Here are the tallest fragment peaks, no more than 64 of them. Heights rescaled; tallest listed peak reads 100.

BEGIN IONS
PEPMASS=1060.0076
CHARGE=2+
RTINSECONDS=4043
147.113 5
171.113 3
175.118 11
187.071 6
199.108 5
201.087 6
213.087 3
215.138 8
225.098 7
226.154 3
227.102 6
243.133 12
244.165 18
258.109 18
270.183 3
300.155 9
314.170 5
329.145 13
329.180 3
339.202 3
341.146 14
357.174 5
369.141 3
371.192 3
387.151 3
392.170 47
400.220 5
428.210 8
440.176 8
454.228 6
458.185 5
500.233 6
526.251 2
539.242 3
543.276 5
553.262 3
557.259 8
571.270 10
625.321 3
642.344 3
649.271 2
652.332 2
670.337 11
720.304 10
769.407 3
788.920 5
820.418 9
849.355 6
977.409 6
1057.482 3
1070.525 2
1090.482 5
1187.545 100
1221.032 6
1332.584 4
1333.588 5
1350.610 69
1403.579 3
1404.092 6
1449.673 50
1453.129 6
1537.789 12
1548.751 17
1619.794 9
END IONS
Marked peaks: 171.113 (AV internal); 175.118 (y1); 187.071 (GE internal); 201.087 (EA internal); 215.138 (a2); 243.133 (b2); 258.109 (QE internal); 270.183 (AVV internal); 300.155 (EAV internal); 314.170 (b3); 329.145 (QEA internal); 339.202 (PLQ internal); 357.174 (GEAV internal); 371.192 (b4); 387.151 (EAGE internal); 392.170 (y3); 500.233 (b5); 543.276 (a6); 553.262 (b6-H2O); 571.270 (b6); 642.344 (a7); 649.271 (y6); 652.332 (b7-H2O); 670.337 (b7); 720.304 (y7); 769.407 (b8); 849.355 (y8); 977.409 (y9); 1090.482 (y10); 1187.545 (y11); 1332.584 (y12-H2O); 1333.588 (y12-NH3); 1350.610 (y12); 1449.673 (y13); 1548.751 (y14); 1619.794 (y15)
Shortlist:
  LEAGEAVVYPLQEAAADGC[Carbamidomethyl]R (prob. 99%)
Modifications: carbamidomethylation on C19
Calculated mass: 2118.0052 Da
Intensity explained: 74%
Source protein: Rho GTPase-activating protein 45 (ARHGAP45, Q92619)
Species: Homo sapiens
Precursor neutral mass: 2118.001 Da
Stretches of unproven order: L1-E2, A15-D17, G18-C19

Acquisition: The sample was taken from Homo sapiens. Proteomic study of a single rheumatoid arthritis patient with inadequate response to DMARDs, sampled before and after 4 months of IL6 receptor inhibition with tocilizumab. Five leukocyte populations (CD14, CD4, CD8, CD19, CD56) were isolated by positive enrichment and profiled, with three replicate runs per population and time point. Conditions of this sample: clinical group: rheumatoid arthritis; material: CD8+ T cells; method: LC-MS/MS Q Exactive. For these spectra the fragmentation method was HCD.